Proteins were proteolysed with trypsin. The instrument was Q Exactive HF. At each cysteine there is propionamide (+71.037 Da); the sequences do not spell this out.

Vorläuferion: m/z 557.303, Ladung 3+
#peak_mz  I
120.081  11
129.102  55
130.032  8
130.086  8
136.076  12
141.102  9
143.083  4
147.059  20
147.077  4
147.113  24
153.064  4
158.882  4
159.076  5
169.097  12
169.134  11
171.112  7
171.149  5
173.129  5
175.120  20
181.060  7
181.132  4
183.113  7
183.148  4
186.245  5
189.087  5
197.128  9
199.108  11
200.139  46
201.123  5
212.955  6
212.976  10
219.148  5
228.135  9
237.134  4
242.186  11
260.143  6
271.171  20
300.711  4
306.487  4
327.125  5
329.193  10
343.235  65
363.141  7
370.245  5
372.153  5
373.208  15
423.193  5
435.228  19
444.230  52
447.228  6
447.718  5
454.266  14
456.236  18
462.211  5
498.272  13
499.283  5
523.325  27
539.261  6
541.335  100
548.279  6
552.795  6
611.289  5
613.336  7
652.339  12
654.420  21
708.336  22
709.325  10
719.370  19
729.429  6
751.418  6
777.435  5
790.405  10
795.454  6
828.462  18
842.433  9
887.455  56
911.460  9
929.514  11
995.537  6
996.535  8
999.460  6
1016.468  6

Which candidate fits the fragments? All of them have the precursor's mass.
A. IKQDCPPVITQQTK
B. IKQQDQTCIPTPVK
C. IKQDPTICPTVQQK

Best fit: B

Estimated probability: 99%
What each peak is: y1-H2O 129.102; y1-NH3 130.086; y1 147.113; b2 242.186; y5++ 271.171; y3 343.235; b3 370.245; internal-QQD 372.153; y5-H2O 523.325; y5 541.335; b5 613.336; y6 654.420; y7 828.462; b7 842.433; y8 929.514; b8-NH3 999.460